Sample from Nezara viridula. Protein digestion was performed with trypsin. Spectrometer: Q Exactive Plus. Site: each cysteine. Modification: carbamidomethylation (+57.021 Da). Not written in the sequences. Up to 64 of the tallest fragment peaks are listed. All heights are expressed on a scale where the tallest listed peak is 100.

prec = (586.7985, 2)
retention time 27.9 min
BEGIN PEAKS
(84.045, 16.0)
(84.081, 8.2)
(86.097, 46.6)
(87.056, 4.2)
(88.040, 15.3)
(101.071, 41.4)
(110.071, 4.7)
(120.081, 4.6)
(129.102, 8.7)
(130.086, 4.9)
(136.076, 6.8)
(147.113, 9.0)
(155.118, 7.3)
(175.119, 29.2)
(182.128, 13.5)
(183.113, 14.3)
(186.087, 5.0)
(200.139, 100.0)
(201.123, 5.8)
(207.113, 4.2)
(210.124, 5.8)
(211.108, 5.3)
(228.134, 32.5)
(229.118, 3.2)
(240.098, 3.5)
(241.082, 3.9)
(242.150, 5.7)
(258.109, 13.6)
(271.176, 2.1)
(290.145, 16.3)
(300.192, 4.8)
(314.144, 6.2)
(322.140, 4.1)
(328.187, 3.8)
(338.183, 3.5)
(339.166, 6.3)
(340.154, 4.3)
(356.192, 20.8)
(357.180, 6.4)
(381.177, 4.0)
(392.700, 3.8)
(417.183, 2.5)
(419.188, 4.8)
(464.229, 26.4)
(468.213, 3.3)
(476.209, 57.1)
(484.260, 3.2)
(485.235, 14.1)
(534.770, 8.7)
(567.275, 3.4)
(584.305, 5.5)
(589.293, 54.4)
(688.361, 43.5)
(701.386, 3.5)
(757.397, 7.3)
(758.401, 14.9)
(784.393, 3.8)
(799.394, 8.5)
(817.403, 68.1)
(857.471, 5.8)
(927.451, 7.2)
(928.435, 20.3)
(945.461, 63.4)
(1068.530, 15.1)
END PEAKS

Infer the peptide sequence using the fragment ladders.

Precursor neutral mass is 1171.582 Da (m/z 586.7985, charge state 2+).

With water plus a proton (19.018) as the starting point, the y ladder from the C-terminus reads:
y1 175.119: +156.101 = R
y2 290.145: +115.026 = D
y3 419.188: +129.043 = E
y4 476.209: +57.021 = G
y5 589.293: +113.084 = L/I
y6 688.361: +99.068 = V
y7 817.403: +129.042 = E
y8 945.461: +128.058 = Q
Beyond the last y ion, up to the whole peptide (MH+): 227.13 = a gap, perhaps A + R, or L/I + N, or Q + V

b series, N-terminal end first, starting from the mass of a proton (1.007):
b2 228.134: +227.127 = a gap, perhaps A + R, or L/I + N, or Q + V
b3 356.192: +128.058 = Q
b4 485.235: +129.043 = E
b5 584.305: +99.070 = V

Result: <227.127>QEVLGEDR, incomplete where a mass is shown. Each L may be isoleucine.

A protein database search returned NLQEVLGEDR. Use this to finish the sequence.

Gap 227.127 -> NL (227.127)
Calculated mass 1171.583 Da; observed 1171.582 Da.

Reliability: 99%
Fragment ions: 175.119 = y1 | 290.145 = y2 | 419.188 = y3 | 476.209 = y4 | 589.293 = y5 | 688.361 = y6 | 817.403 = y7 | 945.461 = y8 | 228.134 = b2 | 356.192 = b3 | 485.235 = b4 | 584.305 = b5 | 799.394 = y7-H2O | 927.451 = y8-H2O | 928.435 = y8-NH3 | 464.229 = y8-H2O++ | 210.124 = b2-H2O | 211.108 = b2-NH3 | 338.183 = b3-H2O | 339.166 = b3-NH3 | 567.275 = b5-NH3 | 87.056 = a1 | 200.139 = a2 | 201.123 = int(EV-CO) | 229.118 = int(EV) | 240.098 = int(QE-H2O) | 242.150 = int(LQ) | 258.109 = int(QE) | 84.045 = imm E-H2O | 86.097 = imm L/I | 88.040 = imm D | 101.071 = imm Q